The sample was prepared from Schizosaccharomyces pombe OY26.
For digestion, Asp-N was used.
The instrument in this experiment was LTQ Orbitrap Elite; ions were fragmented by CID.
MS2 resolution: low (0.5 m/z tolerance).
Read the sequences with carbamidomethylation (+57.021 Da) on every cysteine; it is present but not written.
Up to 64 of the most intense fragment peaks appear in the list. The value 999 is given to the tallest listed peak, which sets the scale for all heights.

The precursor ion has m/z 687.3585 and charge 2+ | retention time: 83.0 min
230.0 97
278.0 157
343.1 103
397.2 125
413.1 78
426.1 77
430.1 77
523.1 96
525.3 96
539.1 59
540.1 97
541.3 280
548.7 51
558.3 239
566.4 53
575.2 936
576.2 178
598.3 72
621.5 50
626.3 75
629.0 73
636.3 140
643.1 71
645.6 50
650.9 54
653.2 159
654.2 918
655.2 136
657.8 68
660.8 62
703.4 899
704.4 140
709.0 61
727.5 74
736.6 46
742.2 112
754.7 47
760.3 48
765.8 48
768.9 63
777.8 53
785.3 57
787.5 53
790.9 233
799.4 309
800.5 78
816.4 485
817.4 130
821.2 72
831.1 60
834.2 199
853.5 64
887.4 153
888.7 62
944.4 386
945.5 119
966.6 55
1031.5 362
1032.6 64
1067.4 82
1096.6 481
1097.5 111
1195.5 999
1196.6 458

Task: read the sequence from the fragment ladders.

The 2+ precursor ion, m/z 687.3585, has neutral mass 1372.702 Da.

y series, read from the C-terminus, starting from water plus a proton (19.018):
y2 278.0: +259.0 = perhaps C(+57.02) + V, or K/Q + M (order unknown)
y ion 575.2: +297.2 = perhaps C(+57.02) + H (order unknown)
y ion 703.4: +128.2 = K/Q
y ion 816.4: +113.0 = L/I
y ion 887.4: +71.0 = A
y ion 944.4: +57.0 = G
y ion 1031.5: +87.1 = S
Last y -> MH+ (whole peptide): 342.2 = perhaps R + W (order unknown)

Series: b; read from: N-terminus; start: a proton (1.007):
b2 230.0: +229.0 = perhaps D + N, or K/Q + T (order unknown)
b3 343.1: +113.1 = L/I
b4 430.1: +87.0 = S
b ion 558.3: +128.2 = perhaps K/Q, or A + G (order unknown)
b ion 799.4: +241.1 = perhaps K/Q + L/I (order unknown)
b ion 1096.6: +297.2 = perhaps C(+57.02) + H (order unknown)
b ion 1195.5: +98.9 = V
Gap from the last b ion to MH+ - H2O: 160.2 = C(+57.02)

Putting the steps together: (229.0 Da)LSGAL(K/Q)(297.2 Da)VC. This is not a full sequence. Each L may be isoleucine.

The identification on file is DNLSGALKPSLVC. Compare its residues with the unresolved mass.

The gap of 229.0 is DN, calculated 229.070.
The gap of 297.2 is PSL, calculated 297.169.
Whole peptide: calculated 1372.702 Da, measured 1372.702.

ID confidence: near certain
Fragment matches: 230.0: b2; 278.0: y2; 343.1: b3; 413.1: b4-NH3; 430.1: b4; 540.1: b6-H2O; 558.3: b6; 575.2: y5; 576.2: y5+i; 653.2: b7-H2O; 654.2: b7-NH3; 655.2: b7-NH3+i; 703.4: y6; 704.4: y6+i; 799.4: b8; 800.5: b8+i; 816.4: y7; 817.4: y7+i; 887.4: y8; 944.4: y9; 945.5: y9+i; 1031.5: y10; 1032.6: y10+i; 1096.6: b11; 1097.5: b11+i; 1195.5: b12; 1196.6: b12+i